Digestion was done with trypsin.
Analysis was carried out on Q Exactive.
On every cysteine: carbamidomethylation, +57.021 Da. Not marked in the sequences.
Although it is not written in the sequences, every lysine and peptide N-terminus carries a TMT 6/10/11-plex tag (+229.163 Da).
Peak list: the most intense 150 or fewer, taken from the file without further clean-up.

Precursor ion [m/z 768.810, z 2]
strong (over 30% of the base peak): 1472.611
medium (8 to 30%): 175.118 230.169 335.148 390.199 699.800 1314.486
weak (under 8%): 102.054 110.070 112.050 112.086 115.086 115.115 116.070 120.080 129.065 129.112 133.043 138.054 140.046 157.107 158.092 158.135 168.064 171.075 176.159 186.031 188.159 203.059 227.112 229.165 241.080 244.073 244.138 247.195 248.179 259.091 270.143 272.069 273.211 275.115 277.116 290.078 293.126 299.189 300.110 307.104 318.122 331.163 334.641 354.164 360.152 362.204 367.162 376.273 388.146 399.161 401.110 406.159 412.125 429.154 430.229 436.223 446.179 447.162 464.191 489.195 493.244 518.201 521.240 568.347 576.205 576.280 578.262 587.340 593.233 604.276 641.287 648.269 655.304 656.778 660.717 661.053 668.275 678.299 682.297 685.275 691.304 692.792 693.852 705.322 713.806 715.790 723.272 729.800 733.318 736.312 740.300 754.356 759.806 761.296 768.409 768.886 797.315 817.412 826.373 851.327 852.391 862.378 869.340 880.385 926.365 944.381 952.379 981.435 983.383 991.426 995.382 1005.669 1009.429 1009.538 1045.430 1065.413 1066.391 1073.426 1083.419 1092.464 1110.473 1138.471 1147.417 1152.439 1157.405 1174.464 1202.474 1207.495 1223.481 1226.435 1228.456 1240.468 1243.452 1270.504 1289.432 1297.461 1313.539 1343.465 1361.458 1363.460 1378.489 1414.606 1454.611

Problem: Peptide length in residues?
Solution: Its length is 9 residues.

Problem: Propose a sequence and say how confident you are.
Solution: CMM[Oxidation]EFEECR
P(correct): 98%

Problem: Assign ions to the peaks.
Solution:
ion	m/z
E immonium	102.054
R-NH3 immonium	112.086
F immonium	120.080
R immonium	129.112
C(cam) immonium	133.043
y1-H2O	157.107
y1-NH3	158.092
y1	175.118
cleaved tag	230.169
y2-NH3	318.122
y2	335.148
a1	362.204
internal EFE-H2O	388.146
b1	390.199
internal EFE	406.159
y3-H2O	446.179
y3-NH3	447.162
y3	464.191
a2	493.244
b2	521.240
y4-NH3	576.205
y4	593.233
b3-CH4SO	604.276
b3	668.275
y5-NH3	723.272
b4-CH4SO	733.318
y5	740.300
parent-H2O 2+	759.806
b4	797.315
y6-H2O	851.327
y6	869.340
b5-CH4SO	880.385
b5-H2O	926.365
b5	944.381
y7-CH4SO	952.379
b6-CH4SO	1009.429
a6	1045.430
b6	1073.426
y8-CH4SO	1083.419
b7-CH4SO	1138.471
y8	1147.417
b7	1202.474

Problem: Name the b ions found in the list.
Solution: b1, b2, b3, b4, b5, b6 and b7.